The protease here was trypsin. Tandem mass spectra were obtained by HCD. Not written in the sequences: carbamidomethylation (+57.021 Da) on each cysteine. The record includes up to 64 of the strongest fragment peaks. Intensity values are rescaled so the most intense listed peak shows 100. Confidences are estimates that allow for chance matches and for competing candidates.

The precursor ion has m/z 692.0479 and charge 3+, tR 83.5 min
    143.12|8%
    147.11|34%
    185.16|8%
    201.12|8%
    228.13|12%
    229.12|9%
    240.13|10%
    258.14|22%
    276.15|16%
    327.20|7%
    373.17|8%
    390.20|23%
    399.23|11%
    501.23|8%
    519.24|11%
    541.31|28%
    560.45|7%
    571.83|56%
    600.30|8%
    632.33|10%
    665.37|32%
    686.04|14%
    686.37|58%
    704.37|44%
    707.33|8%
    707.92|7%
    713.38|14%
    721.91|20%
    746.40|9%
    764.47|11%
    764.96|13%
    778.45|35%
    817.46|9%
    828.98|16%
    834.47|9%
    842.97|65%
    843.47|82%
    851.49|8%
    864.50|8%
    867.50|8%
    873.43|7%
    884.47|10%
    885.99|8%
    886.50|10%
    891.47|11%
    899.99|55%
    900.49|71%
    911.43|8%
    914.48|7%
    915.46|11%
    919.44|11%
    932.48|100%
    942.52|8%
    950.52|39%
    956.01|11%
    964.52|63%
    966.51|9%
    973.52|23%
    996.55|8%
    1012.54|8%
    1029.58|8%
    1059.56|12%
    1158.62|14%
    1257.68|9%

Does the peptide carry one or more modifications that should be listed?
Modifications to report: none.

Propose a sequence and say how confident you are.
RLEAAYLDLQRILENEK, very high, 99%

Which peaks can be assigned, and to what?
147.11  y1
201.12  int. LD-CO
229.12  int. LD
258.14  y2-H2O
276.15  y2
373.17  y3-NH3
390.20  y3
399.23  b3
501.23  y4-H2O
519.24  y4
541.31  b5
571.83  y9^2+
632.33  y5
665.37  b11^2+
686.04  p-H2O^3+
686.37  p-NH3^3+
704.37  b6
721.91  b12^2+
778.45  b13^2+
817.46  b7
842.97  b14^2+
843.47  b14^2+ M+1
891.47  b15-NH3^2+
899.99  b15^2+
900.49  b15^2+ M+1
914.48  b8-H2O
915.46  b8-NH3
932.48  b8
950.52  y16-H2O^2+
956.01  b16-NH3^2+
964.52  b16^2+
1012.54  y8-NH3
1029.58  y8
1257.68  y10